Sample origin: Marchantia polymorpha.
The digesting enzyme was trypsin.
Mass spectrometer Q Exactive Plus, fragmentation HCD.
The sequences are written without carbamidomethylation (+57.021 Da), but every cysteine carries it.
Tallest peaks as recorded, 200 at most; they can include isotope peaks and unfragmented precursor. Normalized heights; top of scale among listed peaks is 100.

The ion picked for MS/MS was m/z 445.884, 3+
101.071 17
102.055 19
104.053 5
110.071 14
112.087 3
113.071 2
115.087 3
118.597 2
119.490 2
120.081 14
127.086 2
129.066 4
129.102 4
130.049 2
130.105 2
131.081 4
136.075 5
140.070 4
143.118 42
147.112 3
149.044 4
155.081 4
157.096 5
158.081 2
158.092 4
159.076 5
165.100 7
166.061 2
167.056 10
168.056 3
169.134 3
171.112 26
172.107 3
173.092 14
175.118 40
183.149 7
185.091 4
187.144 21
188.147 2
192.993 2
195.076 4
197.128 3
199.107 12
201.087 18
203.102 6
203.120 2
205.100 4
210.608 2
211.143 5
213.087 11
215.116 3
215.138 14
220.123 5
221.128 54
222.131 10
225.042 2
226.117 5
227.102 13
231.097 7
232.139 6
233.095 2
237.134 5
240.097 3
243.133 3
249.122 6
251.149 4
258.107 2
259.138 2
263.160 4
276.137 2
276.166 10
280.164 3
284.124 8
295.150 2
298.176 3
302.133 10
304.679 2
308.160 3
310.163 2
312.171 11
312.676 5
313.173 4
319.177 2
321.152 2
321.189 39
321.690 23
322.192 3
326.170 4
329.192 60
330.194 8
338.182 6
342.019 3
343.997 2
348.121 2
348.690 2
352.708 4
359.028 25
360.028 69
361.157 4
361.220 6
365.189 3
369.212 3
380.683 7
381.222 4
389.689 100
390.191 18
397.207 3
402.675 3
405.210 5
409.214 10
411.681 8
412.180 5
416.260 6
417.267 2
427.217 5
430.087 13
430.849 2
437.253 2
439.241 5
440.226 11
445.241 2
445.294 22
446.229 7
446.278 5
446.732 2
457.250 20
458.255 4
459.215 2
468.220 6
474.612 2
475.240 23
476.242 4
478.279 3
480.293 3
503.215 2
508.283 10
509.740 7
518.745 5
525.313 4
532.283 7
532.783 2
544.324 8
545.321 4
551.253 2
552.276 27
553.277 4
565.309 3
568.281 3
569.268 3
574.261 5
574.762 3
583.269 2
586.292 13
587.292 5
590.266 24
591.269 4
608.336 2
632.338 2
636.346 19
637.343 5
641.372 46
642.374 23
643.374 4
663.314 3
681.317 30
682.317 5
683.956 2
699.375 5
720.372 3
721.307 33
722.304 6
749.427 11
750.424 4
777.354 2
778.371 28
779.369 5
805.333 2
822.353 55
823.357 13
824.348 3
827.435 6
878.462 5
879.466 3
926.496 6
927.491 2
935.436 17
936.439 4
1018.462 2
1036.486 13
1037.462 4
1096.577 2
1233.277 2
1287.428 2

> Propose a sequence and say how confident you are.
1) VAETLTMDYHR (prob. 0.99)

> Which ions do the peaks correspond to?
175.118: y1, 475.240: y3, 590.266: y4, 721.307: y5, 361.157: y5++, 822.353: y6, 411.681: y6++, 935.436: y7, 468.220: y7++, 1036.486: y8, 518.745: y8++, 583.269: y9++, 171.112: b2, 158.092: y1-NH3, 295.150: y2-NH3, 805.333: y6-NH3, 402.675: y6-H2O++, 459.215: y7-H2O++, 509.740: y8-H2O++, 574.261: y9-H2O++, 143.118: a2, 284.124: internal AET-H2O, 302.133: internal AET, 348.121: internal TMD, 102.055: imm E, 104.053: imm M, 110.071: imm H, 112.087: imm R-NH3, 136.075: imm Y, 412.180: y6++ 13C, 476.242: y3 13C, 574.762: y9-H2O++ 13C, 591.269: y4 13C, 722.304: y5 13C, 823.357: y6 13C, 936.439: y7 13C

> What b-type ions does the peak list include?
b2.

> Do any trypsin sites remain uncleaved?
It has none.

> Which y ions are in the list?
y1, y3, y4, y5, y6, y7, y8 and y9.